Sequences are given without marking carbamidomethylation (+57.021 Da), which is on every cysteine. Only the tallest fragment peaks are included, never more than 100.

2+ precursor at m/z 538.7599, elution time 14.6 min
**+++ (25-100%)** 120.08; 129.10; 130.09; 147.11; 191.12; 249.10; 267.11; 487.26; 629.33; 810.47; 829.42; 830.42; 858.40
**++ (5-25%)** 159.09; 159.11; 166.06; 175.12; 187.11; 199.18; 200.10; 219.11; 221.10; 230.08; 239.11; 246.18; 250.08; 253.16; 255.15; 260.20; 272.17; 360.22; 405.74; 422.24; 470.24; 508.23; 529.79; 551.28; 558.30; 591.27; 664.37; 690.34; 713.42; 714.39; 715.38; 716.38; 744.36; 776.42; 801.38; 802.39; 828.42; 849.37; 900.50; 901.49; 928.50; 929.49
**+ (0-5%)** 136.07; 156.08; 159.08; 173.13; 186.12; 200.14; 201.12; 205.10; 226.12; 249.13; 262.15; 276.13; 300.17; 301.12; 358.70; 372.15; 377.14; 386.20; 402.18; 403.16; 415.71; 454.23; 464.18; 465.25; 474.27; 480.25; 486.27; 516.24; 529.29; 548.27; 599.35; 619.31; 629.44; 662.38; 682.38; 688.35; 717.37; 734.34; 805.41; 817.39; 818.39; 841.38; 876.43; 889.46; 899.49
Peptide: AFGGDAAPQSR (confidence 99%)
Modifications: none
Formula: C45H69N15O16
Mass error: +0.5 ppm
Matched intensity: 29%
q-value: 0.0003
Protein: CNH domain-containing protein (CELE_F01G4.4, I2HAE5)
Protein positions: 288-298
Species: Caenorhabditis elegans
Measured neutral mass: 1075.505 Da
Assignments:
immonium F 120.08
y(1) 175.12
a(2) 191.12
b(2) 219.11
int GGD 230.08
y(2) 262.15
b(3) 276.13
int GGDA 301.12
int FGGD 377.14
y(4) 487.26
y(5) 558.30
y(6) 629.33
y(7) 744.36
y(8) 801.38
y(9)-NH3 841.38
y(9) 858.40

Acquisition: Species sampled: Caenorhabditis elegans. Sample conditions: material: embryos; treatment: heat stress (26 °C); extract: GFP-Trap immunoprecipitation. Enzymatic digestion was performed using trypsin. Setup: Orbitrap Exploris 480, HCD.